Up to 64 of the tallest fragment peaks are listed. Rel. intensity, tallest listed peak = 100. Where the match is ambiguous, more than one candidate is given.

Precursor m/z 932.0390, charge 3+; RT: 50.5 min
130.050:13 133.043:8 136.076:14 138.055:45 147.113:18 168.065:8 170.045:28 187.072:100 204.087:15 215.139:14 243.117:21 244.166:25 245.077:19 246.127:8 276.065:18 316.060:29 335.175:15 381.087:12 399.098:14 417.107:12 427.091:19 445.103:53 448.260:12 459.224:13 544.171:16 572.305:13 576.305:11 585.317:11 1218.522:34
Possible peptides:
  C[+39.9949]DGEVDC[+57.0215]ITGEDEIGC[+57.0215]EGTEHLGMK (confidence 35%)
Ion assignments: imm. C(cam) = 133.043 | y1 = 147.113 | b3 = 316.060 | y3 = 335.175 | a4 = 417.107 | b4-H2O = 427.091 | b4 = 445.103 | y4 = 448.260 | b5 = 544.171 | y5 = 585.317 | y11 = 1218.522

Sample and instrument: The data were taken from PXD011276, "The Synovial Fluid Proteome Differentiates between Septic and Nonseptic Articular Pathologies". Sample from Equus caballus. Sample conditions: material: synovial fluid; health: osteoarthritis; extract: ProteoMiner low-abundance protein enrichment, on-bead tryptic digest. Proteins were digested with trypsin. The mass spectrometer was Q Exactive.